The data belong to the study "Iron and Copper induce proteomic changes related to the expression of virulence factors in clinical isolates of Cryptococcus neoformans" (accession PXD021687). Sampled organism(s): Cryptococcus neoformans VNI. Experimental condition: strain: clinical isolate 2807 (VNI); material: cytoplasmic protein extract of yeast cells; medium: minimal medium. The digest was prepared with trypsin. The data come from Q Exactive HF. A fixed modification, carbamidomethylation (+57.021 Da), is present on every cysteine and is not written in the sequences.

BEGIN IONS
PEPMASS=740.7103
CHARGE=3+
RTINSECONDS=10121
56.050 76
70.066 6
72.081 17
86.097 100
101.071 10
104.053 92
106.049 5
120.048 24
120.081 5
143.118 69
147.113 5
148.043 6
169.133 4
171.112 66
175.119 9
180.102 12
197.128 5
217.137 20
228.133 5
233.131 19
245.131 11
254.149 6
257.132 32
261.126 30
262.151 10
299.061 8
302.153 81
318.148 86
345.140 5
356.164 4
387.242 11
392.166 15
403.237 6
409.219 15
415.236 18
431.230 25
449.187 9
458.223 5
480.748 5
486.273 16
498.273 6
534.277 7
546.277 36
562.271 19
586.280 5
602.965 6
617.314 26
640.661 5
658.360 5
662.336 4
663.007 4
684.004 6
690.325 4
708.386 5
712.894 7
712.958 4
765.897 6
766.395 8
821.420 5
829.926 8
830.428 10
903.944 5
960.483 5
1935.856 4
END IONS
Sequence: GLMLM(ox)QDTQLIETLAHFSR
Match confidence: 0.65
Other contenders: GLM(ox)LMQDTQLIETLAHFSR, 0.35
The peaks do not settle the modification site.
Protein match: Catalase (CNAG_05256, J9VJW0); Location: 32-50
Peak assignments for the leading candidate:
86.097 Imm-L/I
101.071 Imm-Q
104.053 Imm-M
120.081 Imm-F
143.118 a2
171.112 b2
175.119 y1
217.137 int. LM-CO
233.131 int. LM(ox)-CO
245.131 int. LM
261.126 int. LM(ox)
262.151 y2
302.153 b3
345.140 int. QDT
387.242 a4
392.166 int. MLM(ox)
409.219 y3
415.236 b4
458.223 int. DTQL
480.748 y8(2+)
498.273 b5-CH4SO
534.277 a5
546.277 y4
562.271 b5
617.314 y5
662.336 a6
684.004 y17(3+)
690.325 b6
708.386 y12(2+)
765.897 y13(2+)
766.395 y13(2+) iso1
821.420 y14-NH3(2+)
829.926 y14(2+)
830.428 y14(2+) iso1
960.483 y8